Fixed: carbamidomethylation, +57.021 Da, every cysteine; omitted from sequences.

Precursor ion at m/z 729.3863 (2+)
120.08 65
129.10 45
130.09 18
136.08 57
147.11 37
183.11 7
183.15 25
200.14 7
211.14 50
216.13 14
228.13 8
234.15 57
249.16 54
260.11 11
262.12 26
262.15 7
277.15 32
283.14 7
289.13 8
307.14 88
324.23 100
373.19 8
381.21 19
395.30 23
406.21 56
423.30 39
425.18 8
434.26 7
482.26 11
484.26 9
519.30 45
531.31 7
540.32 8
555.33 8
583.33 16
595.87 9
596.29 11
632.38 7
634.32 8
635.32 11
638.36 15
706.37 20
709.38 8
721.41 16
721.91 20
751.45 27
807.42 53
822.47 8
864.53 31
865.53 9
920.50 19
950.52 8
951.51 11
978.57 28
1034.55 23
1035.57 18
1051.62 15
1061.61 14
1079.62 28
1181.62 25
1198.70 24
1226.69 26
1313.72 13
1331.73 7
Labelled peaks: immonium F (120.08), y1-H2O (129.10), y1-NH3 (130.09), immonium Y (136.08), y1 (147.11), y2-H2O (216.13), y2 (234.15), a2 (249.16), b2 (277.15), b3-H2O (406.21), y4 (434.26), b5-NH3 (634.32), y7 (706.37), y8 (807.42), y9 (920.50), y10 (1034.55), y11 (1181.62)
Proposed sequence: IYFNITGNTSLSK
Match probability: 99%
Other contenders: nothing close
PTMs: none; Mass error: +1.3 ppm; Share of listed intensity explained: 39%

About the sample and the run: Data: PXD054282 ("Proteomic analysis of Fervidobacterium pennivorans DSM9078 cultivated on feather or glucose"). Organism(s): Fervidobacterium pennivorans DSM 9078. Conditions of this sample: strain: DSM 9078; genome: CP003260. Proteins were subjected to digestion with trypsin. The peptides were measured on Orbitrap Exploris 480.